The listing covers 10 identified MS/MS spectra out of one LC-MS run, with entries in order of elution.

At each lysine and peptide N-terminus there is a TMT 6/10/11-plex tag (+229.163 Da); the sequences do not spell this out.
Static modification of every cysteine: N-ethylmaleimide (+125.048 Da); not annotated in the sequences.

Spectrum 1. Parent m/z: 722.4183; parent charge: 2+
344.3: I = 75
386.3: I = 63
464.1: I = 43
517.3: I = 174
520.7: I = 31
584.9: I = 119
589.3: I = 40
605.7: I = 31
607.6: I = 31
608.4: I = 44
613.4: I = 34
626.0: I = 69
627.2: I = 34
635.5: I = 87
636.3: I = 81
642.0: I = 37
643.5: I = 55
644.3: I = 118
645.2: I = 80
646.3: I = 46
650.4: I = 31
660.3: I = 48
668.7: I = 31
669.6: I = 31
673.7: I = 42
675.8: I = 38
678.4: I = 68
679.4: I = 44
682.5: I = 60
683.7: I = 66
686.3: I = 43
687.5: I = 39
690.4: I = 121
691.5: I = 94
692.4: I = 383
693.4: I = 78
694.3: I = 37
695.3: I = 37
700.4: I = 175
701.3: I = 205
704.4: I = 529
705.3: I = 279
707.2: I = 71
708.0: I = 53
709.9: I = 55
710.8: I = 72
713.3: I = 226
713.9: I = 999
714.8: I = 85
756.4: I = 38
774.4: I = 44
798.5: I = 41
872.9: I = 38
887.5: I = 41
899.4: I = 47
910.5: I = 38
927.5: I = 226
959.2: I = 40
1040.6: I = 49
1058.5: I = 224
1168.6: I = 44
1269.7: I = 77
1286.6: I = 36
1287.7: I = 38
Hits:
1. RGNIQEIQTR, confident
Modifications: only the fixed ones
Precursor mass error: +4.4 ppm
Intensity explained: 22%
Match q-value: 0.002
Taxon: Mus musculus
Explained peaks:
m/z 517.3: y4
m/z 774.4: y6
m/z 887.5: y7
m/z 1058.5: y9
m/z 798.5: b5
m/z 927.5: b6
m/z 1168.6: b8
m/z 584.9: b8(2+)
m/z 1269.7: b9
m/z 635.5: b9(2+)
m/z 756.4: y6-H2O
m/z 910.5: b6-NH3
m/z 713.3: parent-H2O(2+)

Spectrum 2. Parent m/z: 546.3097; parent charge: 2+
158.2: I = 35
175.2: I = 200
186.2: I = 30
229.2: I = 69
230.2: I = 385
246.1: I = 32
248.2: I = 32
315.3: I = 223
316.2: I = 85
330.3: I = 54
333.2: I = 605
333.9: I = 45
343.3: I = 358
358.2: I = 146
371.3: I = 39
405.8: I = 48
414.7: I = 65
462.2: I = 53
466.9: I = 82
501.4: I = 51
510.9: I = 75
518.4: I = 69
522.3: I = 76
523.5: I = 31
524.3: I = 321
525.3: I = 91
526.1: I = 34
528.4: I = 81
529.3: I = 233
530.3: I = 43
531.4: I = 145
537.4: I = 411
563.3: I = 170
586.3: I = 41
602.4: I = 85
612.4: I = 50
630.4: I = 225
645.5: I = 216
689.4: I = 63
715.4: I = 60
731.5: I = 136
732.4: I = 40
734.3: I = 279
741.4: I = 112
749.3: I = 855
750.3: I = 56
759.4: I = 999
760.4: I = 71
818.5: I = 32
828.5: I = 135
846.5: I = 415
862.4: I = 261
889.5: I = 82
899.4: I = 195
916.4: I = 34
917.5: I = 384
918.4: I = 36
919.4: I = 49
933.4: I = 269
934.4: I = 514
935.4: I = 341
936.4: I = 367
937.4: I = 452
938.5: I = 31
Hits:
1. LWTESAR, confident
Modifications: only the fixed ones
Precursor mass error: +6.8 ppm
Intensity explained: 55%
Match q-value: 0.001
Taxon: Mus musculus
Explained peaks:
m/z 175.2: y1
m/z 246.1: y2
m/z 333.2: y3
m/z 462.2: y4
m/z 563.3: y5
m/z 749.3: y6
m/z 343.3: b1
m/z 529.3: b2
m/z 630.4: b3
m/z 759.4: b4
m/z 846.5: b5
m/z 917.5: b6
m/z 158.2: y1-NH3
m/z 229.2: y2-NH3
m/z 612.4: b3-H2O
m/z 741.4: b4-H2O
m/z 828.5: b5-H2O
m/z 899.4: b6-H2O
m/z 315.3: a1
m/z 501.4: a2
m/z 602.4: a3
m/z 818.5: a5
m/z 731.5: a4 or y6-H2O
m/z 537.4: parent-H2O(2+)
m/z 530.3: b2 isotope
m/z 750.3: y6 isotope
m/z 760.4: b4 isotope
m/z 918.4: b6 isotope

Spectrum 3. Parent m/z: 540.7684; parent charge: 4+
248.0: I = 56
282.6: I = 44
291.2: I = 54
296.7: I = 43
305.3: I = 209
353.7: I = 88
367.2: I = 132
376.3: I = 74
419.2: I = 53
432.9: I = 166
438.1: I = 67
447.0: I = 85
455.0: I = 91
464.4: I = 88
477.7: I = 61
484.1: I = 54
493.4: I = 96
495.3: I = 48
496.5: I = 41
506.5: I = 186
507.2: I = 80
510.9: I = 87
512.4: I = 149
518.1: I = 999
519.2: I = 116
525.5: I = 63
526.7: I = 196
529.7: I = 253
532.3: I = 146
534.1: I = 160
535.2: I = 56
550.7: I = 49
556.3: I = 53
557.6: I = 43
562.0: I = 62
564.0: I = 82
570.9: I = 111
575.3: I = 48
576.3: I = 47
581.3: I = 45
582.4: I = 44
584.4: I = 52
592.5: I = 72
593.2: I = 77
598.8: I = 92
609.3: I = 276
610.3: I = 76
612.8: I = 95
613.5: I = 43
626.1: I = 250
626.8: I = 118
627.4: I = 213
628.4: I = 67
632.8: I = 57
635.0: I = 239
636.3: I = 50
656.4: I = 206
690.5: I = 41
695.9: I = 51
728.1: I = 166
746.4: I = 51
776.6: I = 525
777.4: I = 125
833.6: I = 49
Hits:
1. HQNPWQECNLHLMR, confident
Modifications: only the fixed ones
Precursor mass error: +4.1 ppm
Intensity explained: 46%
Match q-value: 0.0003
Taxon: Mus musculus
Explained peaks:
m/z 419.2: y3
m/z 506.5: y7(2+)
m/z 570.9: y8(2+)
m/z 635.0: y9(2+)
m/z 728.1: y10(2+)
m/z 776.6: y11(2+)
m/z 518.1: y11(3+)
m/z 833.6: y12(2+)
m/z 598.8: y13(3+)
m/z 367.2: b1
m/z 495.3: b2
m/z 609.3: b3
m/z 305.3: b3(2+)
m/z 353.7: b4(2+)
m/z 447.0: b5(2+)
m/z 510.9: b6(2+)
m/z 746.4: b9(2+)
m/z 610.3: b3 isotope

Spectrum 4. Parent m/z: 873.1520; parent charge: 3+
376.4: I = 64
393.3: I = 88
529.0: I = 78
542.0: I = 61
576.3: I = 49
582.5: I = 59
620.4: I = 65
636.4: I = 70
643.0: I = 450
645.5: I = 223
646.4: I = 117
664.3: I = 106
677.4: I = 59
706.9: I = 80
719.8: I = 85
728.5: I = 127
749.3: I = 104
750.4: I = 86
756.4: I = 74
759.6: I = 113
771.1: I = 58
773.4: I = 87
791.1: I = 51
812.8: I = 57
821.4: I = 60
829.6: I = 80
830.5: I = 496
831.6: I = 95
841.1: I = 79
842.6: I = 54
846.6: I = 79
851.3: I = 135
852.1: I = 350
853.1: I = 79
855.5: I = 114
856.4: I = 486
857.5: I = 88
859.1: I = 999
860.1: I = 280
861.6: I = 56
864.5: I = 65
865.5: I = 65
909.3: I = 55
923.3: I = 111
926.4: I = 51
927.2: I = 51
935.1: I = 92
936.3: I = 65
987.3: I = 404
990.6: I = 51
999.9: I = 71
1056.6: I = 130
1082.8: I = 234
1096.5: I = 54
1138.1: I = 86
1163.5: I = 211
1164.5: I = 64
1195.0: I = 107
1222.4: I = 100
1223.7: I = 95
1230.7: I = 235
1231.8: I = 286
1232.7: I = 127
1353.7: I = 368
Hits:
1. NYLEQPGKECVQPATK, probable
Modifications: only the fixed ones
Precursor mass error: +5.8 ppm
Intensity explained: 19%
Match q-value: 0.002
Taxon: Mus musculus
Explained peaks:
m/z 376.4: y1
m/z 645.5: y4
m/z 773.4: y5
m/z 935.1: y12(2+)
m/z 999.9: y13(2+)
m/z 620.4: b3
m/z 749.3: b4
m/z 759.6: b9(2+)
m/z 923.3: b11(2+)
m/z 987.3: b12(2+)
m/z 756.4: y5-NH3
m/z 855.5: y6-NH3
m/z 990.6: y13-H2O(2+)
m/z 864.5: b10-H2O(2+)
m/z 646.4: y4 isotope

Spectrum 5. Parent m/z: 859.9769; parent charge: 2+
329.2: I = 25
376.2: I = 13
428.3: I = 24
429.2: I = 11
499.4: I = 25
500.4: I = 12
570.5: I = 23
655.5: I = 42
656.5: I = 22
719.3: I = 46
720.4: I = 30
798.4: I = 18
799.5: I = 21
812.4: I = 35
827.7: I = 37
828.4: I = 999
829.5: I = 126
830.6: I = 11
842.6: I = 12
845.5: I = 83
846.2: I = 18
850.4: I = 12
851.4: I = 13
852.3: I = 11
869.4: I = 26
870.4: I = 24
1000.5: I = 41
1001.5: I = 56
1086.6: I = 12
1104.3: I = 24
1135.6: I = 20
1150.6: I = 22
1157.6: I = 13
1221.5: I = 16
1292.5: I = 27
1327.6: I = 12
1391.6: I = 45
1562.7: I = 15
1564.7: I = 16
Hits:
1. VVAACAMPVM(+15.99)K, probable
Modifications: oxidation on M10
Precursor mass error: +3.3 ppm
Intensity explained: 11%
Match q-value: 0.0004
Taxon: Mus musculus
Explained peaks:
m/z 719.3: y4
m/z 329.2: b1
m/z 428.3: b2
m/z 499.4: b3
m/z 570.5: b4
m/z 869.4: b6
m/z 1000.5: b7
m/z 500.4: b3 isotope

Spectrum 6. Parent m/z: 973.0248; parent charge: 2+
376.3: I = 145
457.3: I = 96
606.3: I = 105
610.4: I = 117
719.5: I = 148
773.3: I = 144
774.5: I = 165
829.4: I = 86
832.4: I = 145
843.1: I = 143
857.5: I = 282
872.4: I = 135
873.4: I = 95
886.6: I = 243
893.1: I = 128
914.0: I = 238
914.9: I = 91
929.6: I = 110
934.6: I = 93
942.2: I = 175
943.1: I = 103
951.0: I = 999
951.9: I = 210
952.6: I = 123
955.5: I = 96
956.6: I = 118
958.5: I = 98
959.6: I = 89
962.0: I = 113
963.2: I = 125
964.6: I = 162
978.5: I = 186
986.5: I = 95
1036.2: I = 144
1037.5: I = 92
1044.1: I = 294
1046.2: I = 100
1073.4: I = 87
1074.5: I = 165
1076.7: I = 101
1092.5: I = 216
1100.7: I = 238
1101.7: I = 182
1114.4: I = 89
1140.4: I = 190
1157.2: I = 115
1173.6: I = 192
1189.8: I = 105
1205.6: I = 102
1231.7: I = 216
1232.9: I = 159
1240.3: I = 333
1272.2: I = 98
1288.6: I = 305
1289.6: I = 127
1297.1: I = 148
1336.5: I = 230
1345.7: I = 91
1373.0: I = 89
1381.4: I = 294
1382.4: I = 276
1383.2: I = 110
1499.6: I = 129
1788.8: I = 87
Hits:
1. ATACQMLVYYAK, probable
Modifications: only the fixed ones
Precursor mass error: +4.9 ppm
Intensity explained: 8%
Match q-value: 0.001
Taxon: Mus musculus
Explained peaks:
m/z 376.3: y1
m/z 610.4: y3
m/z 773.3: y4
m/z 872.4: y5
m/z 829.4: b5
m/z 1073.4: b7
m/z 873.4: y5 isotope

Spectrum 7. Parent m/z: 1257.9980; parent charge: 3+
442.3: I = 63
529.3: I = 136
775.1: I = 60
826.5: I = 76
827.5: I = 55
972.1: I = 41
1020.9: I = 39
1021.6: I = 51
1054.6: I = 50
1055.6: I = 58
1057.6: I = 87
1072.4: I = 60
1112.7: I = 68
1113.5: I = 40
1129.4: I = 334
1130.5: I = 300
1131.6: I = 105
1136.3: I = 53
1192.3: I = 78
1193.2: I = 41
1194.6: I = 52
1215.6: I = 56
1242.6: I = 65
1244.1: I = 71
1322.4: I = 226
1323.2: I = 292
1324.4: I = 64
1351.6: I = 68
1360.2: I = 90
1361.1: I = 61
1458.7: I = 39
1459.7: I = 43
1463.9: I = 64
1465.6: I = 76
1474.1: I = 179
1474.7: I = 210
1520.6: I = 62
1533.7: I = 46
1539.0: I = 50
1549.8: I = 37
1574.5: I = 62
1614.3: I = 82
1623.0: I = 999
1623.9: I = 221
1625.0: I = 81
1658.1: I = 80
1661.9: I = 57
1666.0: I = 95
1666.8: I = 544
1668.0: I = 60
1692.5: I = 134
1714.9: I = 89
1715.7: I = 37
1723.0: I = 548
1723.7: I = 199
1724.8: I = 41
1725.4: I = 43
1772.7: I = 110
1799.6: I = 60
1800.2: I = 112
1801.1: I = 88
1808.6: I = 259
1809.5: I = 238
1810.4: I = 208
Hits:
1. VLSPAECPQLRPPGAAVATTSLEGPQLSQESQR, probable
Modifications: only the fixed ones
Precursor mass error: +6.8 ppm
Intensity explained: 22%
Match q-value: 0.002
Taxon: Mus musculus
Explained peaks:
m/z 1072.4: y9
m/z 1129.4: y10
m/z 1458.7: y13
m/z 1474.1: y27(2+)
m/z 1666.0: y31(2+)
m/z 442.3: b2
m/z 529.3: b3
m/z 826.5: b6
m/z 775.1: b11(2+)
m/z 1322.4: b23(2+)
m/z 1799.6: b32(2+)
m/z 1714.9: y16-NH3 or a13
m/z 1130.5: y10 isotope
m/z 1459.7: y13 isotope

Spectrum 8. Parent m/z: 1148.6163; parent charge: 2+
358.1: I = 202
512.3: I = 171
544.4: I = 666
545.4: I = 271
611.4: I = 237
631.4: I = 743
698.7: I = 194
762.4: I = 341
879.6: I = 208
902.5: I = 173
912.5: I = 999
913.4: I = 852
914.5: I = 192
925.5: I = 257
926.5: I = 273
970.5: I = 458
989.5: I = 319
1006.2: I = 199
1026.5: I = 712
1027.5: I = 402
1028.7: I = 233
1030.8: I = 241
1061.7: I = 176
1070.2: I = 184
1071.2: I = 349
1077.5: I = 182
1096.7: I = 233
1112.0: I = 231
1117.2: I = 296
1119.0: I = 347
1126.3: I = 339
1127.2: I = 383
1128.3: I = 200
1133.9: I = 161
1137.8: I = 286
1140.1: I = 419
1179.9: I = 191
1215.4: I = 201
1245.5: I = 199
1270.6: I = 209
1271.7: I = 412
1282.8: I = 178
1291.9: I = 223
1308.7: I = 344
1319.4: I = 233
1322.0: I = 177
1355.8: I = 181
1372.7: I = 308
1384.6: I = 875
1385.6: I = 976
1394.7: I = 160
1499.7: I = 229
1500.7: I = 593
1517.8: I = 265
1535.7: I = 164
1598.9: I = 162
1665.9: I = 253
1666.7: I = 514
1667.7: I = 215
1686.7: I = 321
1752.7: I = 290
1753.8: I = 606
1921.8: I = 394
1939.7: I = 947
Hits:
1. GAPGVSVDMNITYMSPAK, confident
Modifications: only the fixed ones
Precursor mass error: +7.5 ppm
Intensity explained: 35%
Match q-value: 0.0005
Taxon: Mus musculus
Explained peaks:
m/z 544.4: y3
m/z 631.4: y4
m/z 762.4: y5
m/z 925.5: y6
m/z 1026.5: y7
m/z 1384.6: y10
m/z 1499.7: y11
m/z 1598.9: y12
m/z 358.1: b2
m/z 512.3: b4
m/z 611.4: b5
m/z 912.5: b8
m/z 1270.6: b11
m/z 1665.9: b14
m/z 1752.7: b15
m/z 1517.8: b13-NH3
m/z 1140.1: parent-H2O(2+)
m/z 545.4: y3 isotope
m/z 1027.5: y7 isotope

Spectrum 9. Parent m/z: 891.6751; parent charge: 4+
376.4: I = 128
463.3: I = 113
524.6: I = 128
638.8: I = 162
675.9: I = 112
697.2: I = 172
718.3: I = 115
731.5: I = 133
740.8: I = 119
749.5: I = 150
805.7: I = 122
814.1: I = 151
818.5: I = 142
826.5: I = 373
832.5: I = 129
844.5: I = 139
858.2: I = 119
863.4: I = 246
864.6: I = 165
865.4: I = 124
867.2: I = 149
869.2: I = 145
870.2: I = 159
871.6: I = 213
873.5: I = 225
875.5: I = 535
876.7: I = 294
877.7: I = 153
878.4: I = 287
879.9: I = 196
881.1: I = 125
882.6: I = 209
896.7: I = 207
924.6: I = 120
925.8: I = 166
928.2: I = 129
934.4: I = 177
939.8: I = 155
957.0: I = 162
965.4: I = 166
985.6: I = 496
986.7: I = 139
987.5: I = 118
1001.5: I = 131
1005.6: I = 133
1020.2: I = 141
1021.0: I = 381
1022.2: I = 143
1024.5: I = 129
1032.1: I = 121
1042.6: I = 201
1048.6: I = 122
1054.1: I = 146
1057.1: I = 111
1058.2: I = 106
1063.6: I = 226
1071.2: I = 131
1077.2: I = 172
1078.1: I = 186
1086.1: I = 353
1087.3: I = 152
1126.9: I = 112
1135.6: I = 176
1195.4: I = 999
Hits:
1. GSDELFSTCVSNGPFIMSSSASAANGNDSK, probable
Modifications: only the fixed ones
Precursor mass error: +3.2 ppm
Intensity explained: 22%
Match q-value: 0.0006
Taxon: Mus musculus
Explained peaks:
m/z 376.4: y1
m/z 463.3: y2
m/z 863.4: y6
m/z 934.4: y7
m/z 957.0: y17(2+)
m/z 985.6: y18(2+)
m/z 1042.6: y19(2+)
m/z 1086.1: y20(2+)
m/z 1135.6: y21(2+)
m/z 878.4: b6
m/z 965.4: b7
m/z 864.6: y6 isotope

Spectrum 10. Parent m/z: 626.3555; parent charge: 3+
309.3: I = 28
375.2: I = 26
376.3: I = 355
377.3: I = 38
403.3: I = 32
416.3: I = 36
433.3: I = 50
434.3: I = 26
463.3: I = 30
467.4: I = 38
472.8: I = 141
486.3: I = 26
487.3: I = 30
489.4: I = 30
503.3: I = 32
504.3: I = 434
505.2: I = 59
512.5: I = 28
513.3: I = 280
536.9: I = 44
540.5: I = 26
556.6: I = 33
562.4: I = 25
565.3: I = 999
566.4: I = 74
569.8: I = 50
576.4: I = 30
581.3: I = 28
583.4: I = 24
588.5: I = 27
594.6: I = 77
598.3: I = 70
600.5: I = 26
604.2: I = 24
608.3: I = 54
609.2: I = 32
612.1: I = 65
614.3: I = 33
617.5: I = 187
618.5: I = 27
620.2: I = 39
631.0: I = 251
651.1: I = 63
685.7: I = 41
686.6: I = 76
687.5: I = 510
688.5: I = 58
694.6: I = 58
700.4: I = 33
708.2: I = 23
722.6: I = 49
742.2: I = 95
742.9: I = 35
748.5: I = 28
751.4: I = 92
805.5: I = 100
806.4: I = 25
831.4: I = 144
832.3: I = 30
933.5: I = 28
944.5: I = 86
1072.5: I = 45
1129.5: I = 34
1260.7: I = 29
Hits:
1. EPMLMIQGMLQK, confident
Modifications: only the fixed ones
Precursor mass error: +3.0 ppm
Intensity explained: 70%
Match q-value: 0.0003
Taxon: Mus musculus
Explained peaks:
m/z 376.3: y1
m/z 504.3: y2
m/z 617.5: y3
m/z 309.3: y3(2+)
m/z 748.5: y4
m/z 805.5: y5
m/z 403.3: y5(2+)
m/z 933.5: y6
m/z 467.4: y6(2+)
m/z 700.4: b4
m/z 831.4: b5
m/z 944.5: b6
m/z 472.8: b6(2+)
m/z 1072.5: b7
m/z 536.9: b7(2+)
m/z 1129.5: b8
m/z 565.3: b8(2+)
m/z 1260.7: b9
m/z 631.0: b9(2+)
m/z 687.5: b10(2+)
m/z 751.4: b11(2+)
m/z 486.3: y2-H2O
m/z 487.3: y2-NH3
m/z 742.2: b11-H2O(2+)
m/z 377.3: y1 isotope
m/z 505.2: y2 isotope
m/z 618.5: y3 isotope
m/z 806.4: y5 isotope
m/z 832.3: b5 isotope

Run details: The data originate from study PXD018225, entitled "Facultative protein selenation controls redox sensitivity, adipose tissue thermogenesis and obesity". The sample comes from Mus musculus. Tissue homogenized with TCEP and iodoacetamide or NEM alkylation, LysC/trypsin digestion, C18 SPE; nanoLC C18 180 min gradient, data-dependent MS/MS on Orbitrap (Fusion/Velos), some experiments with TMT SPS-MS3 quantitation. The proteins were cleaved with trypsin. Instrument: LTQ Orbitrap Velos (fragmentation by CID). Low-resolution MS/MS; allow 0.5 m/z on fragment masses.